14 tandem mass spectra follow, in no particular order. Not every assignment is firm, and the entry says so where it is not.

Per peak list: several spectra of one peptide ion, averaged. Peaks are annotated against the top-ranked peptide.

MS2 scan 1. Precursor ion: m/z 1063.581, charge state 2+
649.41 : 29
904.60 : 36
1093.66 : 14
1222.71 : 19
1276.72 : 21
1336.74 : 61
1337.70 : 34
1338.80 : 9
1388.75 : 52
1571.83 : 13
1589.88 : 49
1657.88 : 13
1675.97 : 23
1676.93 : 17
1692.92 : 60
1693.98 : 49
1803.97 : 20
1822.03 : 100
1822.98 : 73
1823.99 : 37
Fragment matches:
ion	m/z
y7	1093.66
y8 +E	1222.71
y9 +N	1336.74
y13	1692.92
b6	904.60
b10	1388.75
b12-17	1571.83
b13-18	1657.88
a4 or y3-18	649.41
b13 or y13-17	1675.97
y9+i	1337.70
y13+i	1693.98
Proposed peptides:
1. [+304.2054]-ESGVINEQNLAESK[+304.2054] (fairly confident)
Modifications: an iTRAQ 8-plex tag on the N-terminus and an iTRAQ 8-plex tag on K14; Intensity explained: 55%; Backbone bonds with an ion: 5 of 13

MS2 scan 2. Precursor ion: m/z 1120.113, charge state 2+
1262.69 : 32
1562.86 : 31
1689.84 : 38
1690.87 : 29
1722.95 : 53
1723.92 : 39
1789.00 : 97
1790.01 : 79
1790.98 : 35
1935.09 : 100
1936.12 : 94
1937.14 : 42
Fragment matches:
ion	m/z
y12	1722.95
b12	1689.84
b13 +V	1789.00
b12+i	1690.87
y12+i	1723.92
b13+i	1790.01
Proposed peptides:
1. [+304.2054]-IVGEEHYETAQQVK[+304.2054] (tentative)

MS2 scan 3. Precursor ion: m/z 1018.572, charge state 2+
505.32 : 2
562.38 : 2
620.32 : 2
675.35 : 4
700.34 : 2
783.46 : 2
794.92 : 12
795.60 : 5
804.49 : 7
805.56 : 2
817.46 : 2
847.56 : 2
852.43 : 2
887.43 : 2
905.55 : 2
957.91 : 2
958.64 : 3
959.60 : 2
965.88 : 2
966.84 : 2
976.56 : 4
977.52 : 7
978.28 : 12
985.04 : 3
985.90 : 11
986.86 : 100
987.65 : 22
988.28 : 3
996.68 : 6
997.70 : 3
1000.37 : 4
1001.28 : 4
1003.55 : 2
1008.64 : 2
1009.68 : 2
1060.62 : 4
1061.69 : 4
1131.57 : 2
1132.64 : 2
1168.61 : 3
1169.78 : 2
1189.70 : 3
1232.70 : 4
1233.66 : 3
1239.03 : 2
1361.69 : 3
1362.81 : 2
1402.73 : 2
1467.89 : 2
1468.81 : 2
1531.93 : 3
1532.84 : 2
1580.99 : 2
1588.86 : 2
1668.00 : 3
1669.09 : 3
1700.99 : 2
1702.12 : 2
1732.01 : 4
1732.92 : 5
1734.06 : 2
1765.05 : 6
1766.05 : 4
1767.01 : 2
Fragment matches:
ion	m/z
y7	847.56
y10 +GGV	1060.62
y12 +TA	1232.70
y13 +E	1361.69
y15 +GL	1531.93
b2 +[+304.2054]-SL	505.32
b3 +G	562.38
b4 +L	675.35
b5 +E	804.49
b6 +T	905.55
b7 +A	976.56
b10 +GGV	1189.70
b15	1765.05
b7-18	958.64
b5+i	805.56
y12+i	1233.66
y13+i	1362.81
y15+i	1532.84
b15+i	1766.05
Proposed peptides:
1. [+304.2054]-SLGLETAGGVM[+15.9949]TTLIPR (confident)
Modifications: an iTRAQ 8-plex tag on the N-terminus and oxidation on M11; Intensity explained: 19%; Backbone bonds with an ion: 8 of 16

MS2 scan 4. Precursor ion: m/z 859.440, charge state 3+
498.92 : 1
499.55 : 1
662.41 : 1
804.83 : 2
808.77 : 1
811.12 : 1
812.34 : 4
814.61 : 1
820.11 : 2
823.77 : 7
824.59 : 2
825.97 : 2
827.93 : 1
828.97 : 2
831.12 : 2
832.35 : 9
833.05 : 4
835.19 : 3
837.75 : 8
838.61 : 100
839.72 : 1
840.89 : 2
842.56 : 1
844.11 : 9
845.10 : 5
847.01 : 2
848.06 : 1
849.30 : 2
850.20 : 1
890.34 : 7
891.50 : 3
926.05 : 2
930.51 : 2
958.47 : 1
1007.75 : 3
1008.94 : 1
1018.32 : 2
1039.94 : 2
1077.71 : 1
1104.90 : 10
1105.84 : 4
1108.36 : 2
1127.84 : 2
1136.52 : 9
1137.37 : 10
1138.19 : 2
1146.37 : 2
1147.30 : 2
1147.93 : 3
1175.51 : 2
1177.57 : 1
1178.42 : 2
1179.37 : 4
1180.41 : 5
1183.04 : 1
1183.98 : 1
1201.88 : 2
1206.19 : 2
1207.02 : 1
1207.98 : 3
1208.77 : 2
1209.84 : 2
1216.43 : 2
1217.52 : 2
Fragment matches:
ion	m/z
y12(2+)	844.11
b5	890.34
b5+i	891.50
Proposed peptides:
1. [+304.2054]-GHYLN[+0.9840]ATAGTC[+57.0215]EEM[+15.9949]IK[+304.2054]R (fairly confident)
Modifications: an iTRAQ 8-plex tag on the N-terminus, deamidation on N5, carbamidomethylation on C11, oxidation on M14 and an iTRAQ 8-plex tag on K16; Intensity explained: 6%; Backbone bonds with an ion: 1 of 16

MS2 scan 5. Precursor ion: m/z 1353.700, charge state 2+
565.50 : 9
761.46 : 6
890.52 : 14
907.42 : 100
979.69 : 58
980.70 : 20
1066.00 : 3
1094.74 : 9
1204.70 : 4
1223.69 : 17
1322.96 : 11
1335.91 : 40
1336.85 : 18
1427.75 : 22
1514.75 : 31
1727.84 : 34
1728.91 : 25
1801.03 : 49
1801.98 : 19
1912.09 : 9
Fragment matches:
ion	m/z
y8	907.42
y16	1727.84
y18 +AL	1912.09
b2 +[+304.2054]-LF	565.50
b6	979.69
y7-17	761.46
y8-17	890.52
y11-18	1204.70
b6+i	980.70
y16+i	1728.91
Proposed peptides:
1. [+304.2054]-LFETALLTSGFSLDEPNTFGSR (tentative)

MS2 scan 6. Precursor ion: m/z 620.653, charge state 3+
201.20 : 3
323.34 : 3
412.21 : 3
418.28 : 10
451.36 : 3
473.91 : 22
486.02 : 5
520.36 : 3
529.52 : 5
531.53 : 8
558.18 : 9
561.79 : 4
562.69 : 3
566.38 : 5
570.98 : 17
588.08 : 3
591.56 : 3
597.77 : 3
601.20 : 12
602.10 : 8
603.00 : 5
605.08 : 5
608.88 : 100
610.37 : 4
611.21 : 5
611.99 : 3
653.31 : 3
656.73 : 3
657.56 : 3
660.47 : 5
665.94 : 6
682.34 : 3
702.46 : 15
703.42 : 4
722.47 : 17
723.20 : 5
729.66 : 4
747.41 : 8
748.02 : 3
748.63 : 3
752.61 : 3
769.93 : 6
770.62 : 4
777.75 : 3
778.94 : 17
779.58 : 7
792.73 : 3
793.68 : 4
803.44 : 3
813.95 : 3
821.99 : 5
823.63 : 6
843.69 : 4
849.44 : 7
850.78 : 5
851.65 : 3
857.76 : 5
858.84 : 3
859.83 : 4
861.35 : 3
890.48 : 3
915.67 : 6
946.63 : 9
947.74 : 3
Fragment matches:
ion	m/z
y6	702.46
y7 +T	803.44
y8 +S	890.48
b4	653.31
b9-18(2+)	570.98
y6+i	703.42
Proposed peptides:
1. [+304.2054]-GSGFVAFSTPEEATR (fairly confident)
Modifications: an iTRAQ 8-plex tag on the N-terminus; Intensity explained: 10%; Backbone bonds with an ion: 4 of 14

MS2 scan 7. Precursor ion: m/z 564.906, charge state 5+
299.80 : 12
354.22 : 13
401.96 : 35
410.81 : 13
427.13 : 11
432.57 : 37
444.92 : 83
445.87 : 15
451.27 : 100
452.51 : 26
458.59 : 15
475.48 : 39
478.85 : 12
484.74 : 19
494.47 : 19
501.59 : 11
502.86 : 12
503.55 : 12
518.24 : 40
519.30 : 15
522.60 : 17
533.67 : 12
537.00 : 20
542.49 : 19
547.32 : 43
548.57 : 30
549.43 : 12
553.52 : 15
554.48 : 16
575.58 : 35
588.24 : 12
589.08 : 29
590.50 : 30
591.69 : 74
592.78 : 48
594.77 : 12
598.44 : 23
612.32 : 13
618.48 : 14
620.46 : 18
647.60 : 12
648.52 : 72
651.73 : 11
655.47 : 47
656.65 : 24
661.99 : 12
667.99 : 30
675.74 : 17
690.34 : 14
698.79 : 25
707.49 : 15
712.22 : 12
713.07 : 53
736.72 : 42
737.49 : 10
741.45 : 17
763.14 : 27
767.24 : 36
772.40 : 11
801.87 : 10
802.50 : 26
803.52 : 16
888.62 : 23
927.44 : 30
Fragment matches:
ion	m/z
y1 +K[+304.2054]	451.27
y4 +NAA	707.49
y10(2+)	698.79
b2 +[+304.2054]-LG	475.48
b7(2+)	542.49
b9(2+) +VL	648.52
b10(2+) +E	713.07
b4 or b11(2+)	741.45
b14(2+) or y14(2+)	927.44
Proposed peptides:
1. [+304.2054]-LGEHNIDVLEGN[+0.9840]EQFINAAK[+304.2054] (tentative)
2. [+304.2054]-LGEHNIDVLEGNEQ[+0.9840]FINAAK[+304.2054] (doubtful)
3. [+304.2054]-LGEHN[+0.9840]IDVLEGNEQFINAAK[+304.2054] (doubtful)
Too few site-determining ions to place the modification firmly.

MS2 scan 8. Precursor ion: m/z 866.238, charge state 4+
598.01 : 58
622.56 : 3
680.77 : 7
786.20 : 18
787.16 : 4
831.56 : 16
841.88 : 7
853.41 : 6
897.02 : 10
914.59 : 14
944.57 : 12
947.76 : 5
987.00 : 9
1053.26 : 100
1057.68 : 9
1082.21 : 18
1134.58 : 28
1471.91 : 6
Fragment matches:
ion	m/z
y5(2+)	598.01
y8(2+) +NVY	786.20
y10(2+) +QE	914.59
b5	831.56
b6 +L	944.57
b7 +L	1057.68
b9(2+) +AD	622.56
b11 +EV	1471.91
b16(2+)	1053.26
b17(2+) +Y	1134.58
y11-18(2+)	987.00
Proposed peptides:
1. [+304.2054]-QEGLVLLADEVYQENVYVPDK[+304.2054]K[+304.2054] (fairly confident)
Modifications: an iTRAQ 8-plex tag on the N-terminus, an iTRAQ 8-plex tag on K21 and an iTRAQ 8-plex tag on K22; Intensity explained: 83%; Backbone bonds with an ion: 9 of 21

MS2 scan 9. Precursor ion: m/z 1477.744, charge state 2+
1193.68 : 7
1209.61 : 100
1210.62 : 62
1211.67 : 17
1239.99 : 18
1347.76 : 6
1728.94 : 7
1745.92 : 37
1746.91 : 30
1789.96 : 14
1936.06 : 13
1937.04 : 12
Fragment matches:
ion	m/z
y12	1209.61
y20	1936.06
y25(2+)	1239.99
b15	1745.92
b15-17	1728.94
y12+i	1210.62
b15+i	1746.91
y20+i	1937.04
Proposed peptides:
1. [+304.2054]-GDDSVLQFGGGTLGHPWGNAPGAVANR (tentative)

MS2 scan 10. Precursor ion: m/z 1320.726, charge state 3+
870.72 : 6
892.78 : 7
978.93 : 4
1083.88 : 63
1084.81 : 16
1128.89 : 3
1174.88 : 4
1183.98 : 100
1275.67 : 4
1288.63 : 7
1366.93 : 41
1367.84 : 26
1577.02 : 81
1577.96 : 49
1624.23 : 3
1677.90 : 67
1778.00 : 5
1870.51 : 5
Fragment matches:
ion	m/z
y5	892.78
y9	1366.93
y11 +PI	1577.02
y12 +T	1677.90
b11(2+)	870.72
b6-18	1174.88
b15-18(2+)	1083.88
b17-18(2+)	1183.98
y9+i	1367.84
y11+i	1577.96
Proposed peptides:
1. [+304.2054]-GPK[+304.2054]PGFMVEGMTLETVTPIPYDVVNDLK[+304.2054] (tentative)

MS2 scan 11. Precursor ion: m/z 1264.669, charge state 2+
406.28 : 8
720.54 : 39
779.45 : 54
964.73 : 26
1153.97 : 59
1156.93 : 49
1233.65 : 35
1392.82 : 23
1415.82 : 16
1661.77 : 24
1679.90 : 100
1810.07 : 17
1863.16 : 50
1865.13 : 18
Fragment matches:
ion	m/z
y3 +LRK[+304.2054]	720.54
y5 +DE	964.73
y13	1863.16
b1 +[+304.2054]-T	406.28
b4 +MEI	779.45
b8	1233.65
b12	1679.90
y9-17	1392.82
b10-18	1415.82
b12-18	1661.77
Proposed peptides:
1. [+304.2054]-TMEINPENSIMDELRK[+304.2054] (fairly confident)
Modifications: an iTRAQ 8-plex tag on the N-terminus and an iTRAQ 8-plex tag on K16; Intensity explained: 72%; Backbone bonds with an ion: 7 of 15

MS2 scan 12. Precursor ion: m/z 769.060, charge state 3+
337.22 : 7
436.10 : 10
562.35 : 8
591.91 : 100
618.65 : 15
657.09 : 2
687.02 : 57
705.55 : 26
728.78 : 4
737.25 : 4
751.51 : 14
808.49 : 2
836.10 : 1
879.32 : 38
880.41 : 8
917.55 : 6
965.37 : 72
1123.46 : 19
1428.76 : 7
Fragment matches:
ion	m/z
y3 +NM[+15.9949]R	436.10
y8	965.37
y10 +SA	1123.46
y10(2+)	562.35
y11(2+) +I	618.65
b9(2+)	591.91
y13-18(2+)	687.02
b12-18(2+)	705.55
y17-18(2+) or y17-17(2+)	879.32
Proposed peptides:
1. [+304.2054]-LLSEPAPGISASPSEENM[+15.9949]R (tentative)

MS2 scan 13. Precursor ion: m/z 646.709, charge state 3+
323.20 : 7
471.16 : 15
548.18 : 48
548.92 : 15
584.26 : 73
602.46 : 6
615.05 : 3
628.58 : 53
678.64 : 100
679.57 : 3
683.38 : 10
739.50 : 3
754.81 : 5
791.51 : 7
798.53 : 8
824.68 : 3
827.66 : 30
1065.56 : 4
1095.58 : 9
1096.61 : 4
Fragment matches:
ion	m/z
y5	471.16
y6 +I	584.26
y7 +V	683.38
b9(2+)	628.58
b12(2+) +VIN	791.51
y11-17	1095.58
a3	602.46
a5	798.53
y11-17+i	1096.61
Proposed peptides:
1. [+304.2054]-IVLPVPAFNVINGGSH (tentative)

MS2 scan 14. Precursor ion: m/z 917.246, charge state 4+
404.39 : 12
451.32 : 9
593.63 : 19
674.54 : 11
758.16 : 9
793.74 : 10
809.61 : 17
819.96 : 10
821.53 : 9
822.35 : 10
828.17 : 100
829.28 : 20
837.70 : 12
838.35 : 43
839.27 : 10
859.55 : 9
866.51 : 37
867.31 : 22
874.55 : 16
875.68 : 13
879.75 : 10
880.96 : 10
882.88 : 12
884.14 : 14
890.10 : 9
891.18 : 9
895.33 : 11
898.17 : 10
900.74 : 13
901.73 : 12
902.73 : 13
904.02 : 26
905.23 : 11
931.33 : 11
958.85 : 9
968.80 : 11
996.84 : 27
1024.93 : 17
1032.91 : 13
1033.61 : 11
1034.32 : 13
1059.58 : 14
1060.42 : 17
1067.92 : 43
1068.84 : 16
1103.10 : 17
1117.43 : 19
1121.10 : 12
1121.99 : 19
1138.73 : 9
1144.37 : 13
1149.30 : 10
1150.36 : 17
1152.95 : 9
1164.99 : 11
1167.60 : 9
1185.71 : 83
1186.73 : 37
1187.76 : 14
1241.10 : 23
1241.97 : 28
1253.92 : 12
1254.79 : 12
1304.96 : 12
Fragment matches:
ion	m/z
y6	674.54
y8 +VT	874.55
y11 +PTI	1185.71
y11(2+)	593.63
y14(2+) +GGK[+304.2054]	866.51
y15(2+) +E	931.33
y18(2+) +AAM	1067.92
y19(2+) +V	1117.43
y20(2+) +A	1152.95
y22(2+) +N[+0.9840]S	1253.92
b1 +[+304.2054]-V	404.39
b8	1059.58
b15(2+)	838.35
y16(2+) or b18(2+)	996.84
y11+i	1186.73
Proposed peptides:
1. [+304.2054]-VVGIDLGTTN[+0.9840]SAVAAMEGGK[+304.2054]PTIVTNAEGQR (leaning)
2. [+304.2054]-VVGIDLGTTNSAVAAMEGGK[+304.2054]PTIVTN[+0.9840]AEGQR (doubtful)
3. [+304.2054]-VVGIDLGTTNSAVAAMEGGK[+304.2054]PTIVTNAEGQ[+0.9840]R (doubtful)
Too few site-determining ions to place the modification firmly.

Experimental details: The sample analysed here came from Arabidopsis thaliana. Peptides were fragmented with CID. MS2 resolution: low (0.5 m/z tolerance).